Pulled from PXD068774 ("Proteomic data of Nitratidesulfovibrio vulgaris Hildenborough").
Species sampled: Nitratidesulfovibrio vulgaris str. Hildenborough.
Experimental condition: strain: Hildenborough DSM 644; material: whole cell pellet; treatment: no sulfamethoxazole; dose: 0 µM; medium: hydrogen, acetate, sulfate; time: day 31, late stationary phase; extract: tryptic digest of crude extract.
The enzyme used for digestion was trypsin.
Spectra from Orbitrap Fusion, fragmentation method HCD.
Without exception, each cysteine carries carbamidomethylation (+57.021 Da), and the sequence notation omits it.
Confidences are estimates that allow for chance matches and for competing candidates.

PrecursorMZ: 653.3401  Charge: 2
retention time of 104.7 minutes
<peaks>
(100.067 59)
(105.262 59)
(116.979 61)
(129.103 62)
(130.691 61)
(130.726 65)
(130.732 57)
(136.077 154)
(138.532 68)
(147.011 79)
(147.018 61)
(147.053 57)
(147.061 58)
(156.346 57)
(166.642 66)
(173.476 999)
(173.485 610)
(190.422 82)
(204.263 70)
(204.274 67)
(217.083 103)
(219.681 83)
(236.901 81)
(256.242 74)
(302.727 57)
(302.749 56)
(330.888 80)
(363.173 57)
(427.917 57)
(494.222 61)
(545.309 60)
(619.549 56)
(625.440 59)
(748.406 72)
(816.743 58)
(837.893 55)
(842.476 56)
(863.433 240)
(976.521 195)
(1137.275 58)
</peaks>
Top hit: TDILDYFYKK (prob. 90%)
Mods: none
Molecular formula: C63H92N12O18
Calculated mass: 1304.6653 Da
Backbone bonds with an ion: 4 of 9
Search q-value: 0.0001
Protein's organism: Nitratidesulfovibrio vulgaris
Order not shown by the fragments: T1-D2, Y6-K10
Fragment ions:
| m/z | ion |
|---|---|
| 748.406 | y5 |
| 863.433 | y6 |
| 976.521 | y7 |
| 545.309 | y8²⁺ |
| 217.083 | b2 |
| 129.103 | y1-H2O |
| 136.077 | Y immonium |